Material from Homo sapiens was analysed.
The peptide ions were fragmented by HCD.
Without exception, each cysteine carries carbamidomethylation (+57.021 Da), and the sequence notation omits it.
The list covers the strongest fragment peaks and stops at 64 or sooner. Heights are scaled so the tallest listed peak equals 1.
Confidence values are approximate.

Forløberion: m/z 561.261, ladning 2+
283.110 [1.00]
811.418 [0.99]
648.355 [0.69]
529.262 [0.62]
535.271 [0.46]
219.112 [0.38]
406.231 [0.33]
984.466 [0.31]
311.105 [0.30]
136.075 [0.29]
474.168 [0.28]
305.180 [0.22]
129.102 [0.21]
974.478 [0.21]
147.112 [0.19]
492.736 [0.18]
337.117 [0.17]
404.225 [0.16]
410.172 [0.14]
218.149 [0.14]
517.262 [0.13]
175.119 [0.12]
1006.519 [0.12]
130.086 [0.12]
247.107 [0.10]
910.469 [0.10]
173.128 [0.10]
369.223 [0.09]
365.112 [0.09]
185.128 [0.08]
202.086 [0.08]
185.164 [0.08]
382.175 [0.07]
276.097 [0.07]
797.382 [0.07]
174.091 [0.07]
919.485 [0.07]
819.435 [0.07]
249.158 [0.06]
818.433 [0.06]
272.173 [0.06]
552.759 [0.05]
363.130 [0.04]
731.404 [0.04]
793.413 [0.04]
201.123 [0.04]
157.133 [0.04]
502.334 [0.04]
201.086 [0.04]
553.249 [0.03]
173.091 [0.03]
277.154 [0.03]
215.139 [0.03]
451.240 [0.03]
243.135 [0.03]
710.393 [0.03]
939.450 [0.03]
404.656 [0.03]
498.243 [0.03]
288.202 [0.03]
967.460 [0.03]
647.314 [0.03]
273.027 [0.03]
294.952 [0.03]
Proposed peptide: M(ox)YYLETSAK (confidence 0.99)
Mods: oxidation on M1
Theoretical neutral mass: 1120.5111 Da
Matched intensity: 68%
Bonds covered: 8 of 8
Precursor neutral mass: 1120.507 Da
Annotation:
mz,ion
129.10,y1-18
130.09,y1-17
136.08,Y immonium
147.11,y1
201.12,y2-17
215.14,int(LE-28)
218.15,y2
243.14,int(LE)
247.11,b2-64
249.16,int(YL-28)
277.15,int(YL)
283.11,a2
305.18,y3
311.11,b2
406.23,y4
410.17,b3-64
474.17,b3
517.26,y5-18
529.26,precursor-64^2
535.27,y5
648.36,y6
793.41,y7-18
811.42,y7
974.48,y8